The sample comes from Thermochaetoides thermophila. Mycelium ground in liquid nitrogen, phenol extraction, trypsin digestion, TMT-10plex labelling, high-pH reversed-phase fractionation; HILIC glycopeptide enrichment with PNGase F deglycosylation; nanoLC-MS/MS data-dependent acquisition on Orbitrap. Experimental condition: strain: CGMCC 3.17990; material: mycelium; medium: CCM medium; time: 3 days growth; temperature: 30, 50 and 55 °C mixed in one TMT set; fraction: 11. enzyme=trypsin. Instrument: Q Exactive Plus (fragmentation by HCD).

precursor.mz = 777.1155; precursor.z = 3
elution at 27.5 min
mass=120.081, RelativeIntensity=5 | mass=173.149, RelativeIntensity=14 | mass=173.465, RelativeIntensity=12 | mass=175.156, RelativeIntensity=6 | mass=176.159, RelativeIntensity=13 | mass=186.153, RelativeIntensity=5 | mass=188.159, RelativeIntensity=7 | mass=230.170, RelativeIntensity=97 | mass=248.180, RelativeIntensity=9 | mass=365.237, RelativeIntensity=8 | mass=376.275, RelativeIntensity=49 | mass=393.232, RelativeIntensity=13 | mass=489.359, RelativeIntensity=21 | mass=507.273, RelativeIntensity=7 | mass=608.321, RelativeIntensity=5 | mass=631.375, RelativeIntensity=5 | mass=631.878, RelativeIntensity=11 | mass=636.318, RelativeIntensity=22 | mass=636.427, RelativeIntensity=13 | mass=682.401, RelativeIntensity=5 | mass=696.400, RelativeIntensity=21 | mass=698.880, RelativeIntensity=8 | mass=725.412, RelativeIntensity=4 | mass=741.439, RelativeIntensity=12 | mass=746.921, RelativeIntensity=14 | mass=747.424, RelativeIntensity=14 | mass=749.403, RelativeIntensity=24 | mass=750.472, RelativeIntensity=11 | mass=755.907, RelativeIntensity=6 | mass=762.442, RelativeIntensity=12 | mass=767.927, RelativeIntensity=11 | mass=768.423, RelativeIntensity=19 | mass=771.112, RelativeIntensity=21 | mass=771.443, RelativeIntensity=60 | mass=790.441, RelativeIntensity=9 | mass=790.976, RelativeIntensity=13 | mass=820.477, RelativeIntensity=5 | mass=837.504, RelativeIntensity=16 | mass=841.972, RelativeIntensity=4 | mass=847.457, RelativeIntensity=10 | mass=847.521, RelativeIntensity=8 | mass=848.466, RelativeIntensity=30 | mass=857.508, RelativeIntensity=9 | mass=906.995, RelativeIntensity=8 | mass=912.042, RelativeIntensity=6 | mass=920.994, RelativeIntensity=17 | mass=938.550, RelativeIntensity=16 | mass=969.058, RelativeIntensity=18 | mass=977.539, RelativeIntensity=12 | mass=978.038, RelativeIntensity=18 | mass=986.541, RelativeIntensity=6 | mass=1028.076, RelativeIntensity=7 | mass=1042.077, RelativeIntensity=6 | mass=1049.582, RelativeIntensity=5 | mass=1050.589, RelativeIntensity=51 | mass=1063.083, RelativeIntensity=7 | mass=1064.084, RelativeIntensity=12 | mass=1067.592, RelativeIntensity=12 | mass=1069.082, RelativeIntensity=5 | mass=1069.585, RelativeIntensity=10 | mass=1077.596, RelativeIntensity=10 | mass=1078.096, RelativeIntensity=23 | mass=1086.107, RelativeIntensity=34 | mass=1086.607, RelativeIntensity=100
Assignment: (+229.16)-YNEIVK(+229.16)E(+57.02)TSNFIK(+229.16) - tentative, 55%
Peaks accounted for:
120.081 imm F
230.170 whole tag
365.237 a1
376.275 y1
393.232 b1
489.359 y2
507.273 b2
608.321 a3
636.318 b3
636.427 y3
696.400 b7^2+
741.439 y8^2+
746.921 b8^2+
747.424 b8^2+ M+1
749.403 b4
750.472 y4
771.112 p-18^3+
771.443 p-17^3+
790.441 b9^2+
790.976 y9^2+
820.477 y5-17
837.504 y5
847.457 b10^2+
847.521 y10^2+
848.466 b5
912.042 y11^2+
920.994 b11^2+
938.550 y6
969.058 y12^2+
977.539 b12^2+
978.038 b12^2+ M+1